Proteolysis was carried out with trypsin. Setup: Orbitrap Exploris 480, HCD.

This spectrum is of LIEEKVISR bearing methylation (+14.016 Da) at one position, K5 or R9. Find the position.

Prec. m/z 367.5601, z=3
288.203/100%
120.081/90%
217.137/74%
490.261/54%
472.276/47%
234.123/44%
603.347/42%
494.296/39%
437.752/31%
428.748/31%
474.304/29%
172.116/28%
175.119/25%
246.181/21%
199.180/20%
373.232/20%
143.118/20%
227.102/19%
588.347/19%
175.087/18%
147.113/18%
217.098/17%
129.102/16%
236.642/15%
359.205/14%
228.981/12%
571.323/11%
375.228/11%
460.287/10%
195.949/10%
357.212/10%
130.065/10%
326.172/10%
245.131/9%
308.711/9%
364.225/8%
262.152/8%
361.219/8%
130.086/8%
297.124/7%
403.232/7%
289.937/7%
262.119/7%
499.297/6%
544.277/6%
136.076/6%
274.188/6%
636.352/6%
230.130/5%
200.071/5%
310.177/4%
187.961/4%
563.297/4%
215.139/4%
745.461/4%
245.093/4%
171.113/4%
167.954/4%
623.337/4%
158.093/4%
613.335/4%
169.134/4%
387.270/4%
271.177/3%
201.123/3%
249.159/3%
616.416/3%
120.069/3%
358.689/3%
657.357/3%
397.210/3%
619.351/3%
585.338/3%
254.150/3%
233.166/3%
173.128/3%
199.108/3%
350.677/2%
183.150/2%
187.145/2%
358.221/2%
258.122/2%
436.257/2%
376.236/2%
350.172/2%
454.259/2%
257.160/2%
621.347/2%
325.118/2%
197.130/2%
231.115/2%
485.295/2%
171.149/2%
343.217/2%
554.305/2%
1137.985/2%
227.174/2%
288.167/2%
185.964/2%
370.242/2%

What is seen for y1 at 175.119, y2 at 262.152 and y4 at 474.304 fits K5 and does not fit R9. Site assignment: K5 (LIEEK(me)VISR).

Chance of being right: 90%
Labelled peaks:
| m/z | ion |
|---|---|
| 158.093 | y1-NH3 |
| 175.119 | y1 |
| 199.180 | a2 |
| 227.174 | b2 |
| 249.159 | y6³⁺ |
| 262.152 | y2 |
| 308.711 | y5²⁺ |
| 364.225 | y6-H2O²⁺ |
| 373.232 | y6²⁺ |
| 428.748 | y7-H2O²⁺ |
| 437.752 | y7²⁺ |
| 474.304 | y4 |
| 485.295 | y8-H2O²⁺ |
| 494.296 | y8²⁺ |
| 616.416 | y5 |
| 745.461 | y6 |